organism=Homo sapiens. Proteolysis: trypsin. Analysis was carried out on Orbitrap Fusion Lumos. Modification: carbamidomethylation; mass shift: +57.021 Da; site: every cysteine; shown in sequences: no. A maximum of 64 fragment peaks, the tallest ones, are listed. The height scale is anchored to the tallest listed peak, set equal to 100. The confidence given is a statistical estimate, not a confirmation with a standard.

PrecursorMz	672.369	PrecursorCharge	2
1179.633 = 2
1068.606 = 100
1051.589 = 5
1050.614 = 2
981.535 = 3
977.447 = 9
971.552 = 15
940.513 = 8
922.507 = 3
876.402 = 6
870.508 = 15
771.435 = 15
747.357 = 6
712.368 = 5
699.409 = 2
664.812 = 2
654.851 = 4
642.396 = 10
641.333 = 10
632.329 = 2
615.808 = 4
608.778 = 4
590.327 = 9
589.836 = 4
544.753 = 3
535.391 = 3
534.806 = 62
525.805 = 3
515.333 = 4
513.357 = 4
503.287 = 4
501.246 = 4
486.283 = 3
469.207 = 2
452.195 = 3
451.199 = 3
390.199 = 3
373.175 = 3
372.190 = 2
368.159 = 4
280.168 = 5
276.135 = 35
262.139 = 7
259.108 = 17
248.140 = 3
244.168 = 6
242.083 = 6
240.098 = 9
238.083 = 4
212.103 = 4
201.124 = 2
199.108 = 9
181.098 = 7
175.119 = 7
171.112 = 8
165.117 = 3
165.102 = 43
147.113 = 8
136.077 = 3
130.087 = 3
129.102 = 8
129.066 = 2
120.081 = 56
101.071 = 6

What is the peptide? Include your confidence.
{"FQPTVEERPLK": "99%"}

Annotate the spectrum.
101.071  immonium Q
120.081  immonium F
129.102  y(1)-H2O
130.087  y(1)-NH3
147.113  y(1)
171.112  internal-PT-CO
181.098  internal-PT-H2O
199.108  internal-PT
201.124  internal-TV
248.140  a(2)
259.108  b(2)-NH3
276.135  b(2)
486.283  y(8)++
513.357  y(4)
525.805  y(9)-H2O++
534.806  y(9)++
589.836  y(10)-H2O++
590.327  y(10)-NH3++
642.396  y(5)
712.368  internal-PTVEER
771.435  y(6)
870.508  y(7)
971.552  y(8)
1051.589  y(9)-NH3
1068.606  y(9)
1179.633  b(10)-H2O

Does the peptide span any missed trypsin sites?
No missed cleavages.

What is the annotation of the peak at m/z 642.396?
The ion y(5) accounts for m/z 642.396: the last 5 residues (ERPLK), charge 1+.

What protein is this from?
Spermatid maturation protein 1 (SPEM1, Q8N4L4), residues 181 to 191.

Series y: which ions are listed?
y1, y4, y5, y6, y7, y8 and y9.